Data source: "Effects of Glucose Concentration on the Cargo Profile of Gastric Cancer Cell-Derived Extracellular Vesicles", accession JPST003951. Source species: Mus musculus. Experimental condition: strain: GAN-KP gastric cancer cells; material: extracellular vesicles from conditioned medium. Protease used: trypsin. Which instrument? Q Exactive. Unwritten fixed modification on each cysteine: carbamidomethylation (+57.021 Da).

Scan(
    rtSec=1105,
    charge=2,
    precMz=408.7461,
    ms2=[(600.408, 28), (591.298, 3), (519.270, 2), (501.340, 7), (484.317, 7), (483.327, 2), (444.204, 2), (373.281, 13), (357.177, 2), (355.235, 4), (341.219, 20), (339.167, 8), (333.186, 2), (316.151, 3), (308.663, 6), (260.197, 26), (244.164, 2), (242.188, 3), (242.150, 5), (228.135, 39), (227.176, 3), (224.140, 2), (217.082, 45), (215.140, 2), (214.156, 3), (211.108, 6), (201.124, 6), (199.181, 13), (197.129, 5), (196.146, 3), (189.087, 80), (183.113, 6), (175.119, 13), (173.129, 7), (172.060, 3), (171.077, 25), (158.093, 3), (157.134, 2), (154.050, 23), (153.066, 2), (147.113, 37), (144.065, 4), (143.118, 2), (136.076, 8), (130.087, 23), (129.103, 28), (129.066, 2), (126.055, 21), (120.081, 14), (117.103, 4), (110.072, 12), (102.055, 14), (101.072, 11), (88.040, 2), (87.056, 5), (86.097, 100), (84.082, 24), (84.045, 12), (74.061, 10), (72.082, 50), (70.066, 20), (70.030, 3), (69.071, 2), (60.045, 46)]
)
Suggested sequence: SEVQILK (confidence 0.85); alternatively SEVQLLK (confidence 0.15)
These differ only by I and L, which have the same mass.
Modified residues: none; Theoretical neutral mass: 815.4753 Da; Precursor mass error: +2.9 ppm; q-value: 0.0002; Observed mass: 815.478 Da; Stretches of unproven order: S1-E2
Annotation under the best match: {"y1": 147.113, "y2": 260.197, "y3": 373.281, "y4": 501.340, "y5": 600.408, "b2": 217.082, "b3": 316.151, "b4": 444.204, "y1-H2O": 129.103, "y1-NH3": 130.087, "y2-H2O": 242.188, "y4-H2O": 483.327, "y4-NH3": 484.317, "a1": 60.045, "a2": 189.087, "IL-CO internal": 199.181, "QI-CO internal": 214.156, "IL internal": 227.176, "VQ internal": 228.135, "QI internal": 242.150, "EVQ-H2O internal": 339.167, "VQI internal": 341.219, "QIL internal": 355.235, "EVQ internal": 357.177, "V immonium": 72.082, "E-H2O immonium": 84.045, "K-NH3 immonium": 84.082, "L/I immonium": 86.097, "Q immonium": 101.072, "E immonium": 102.055}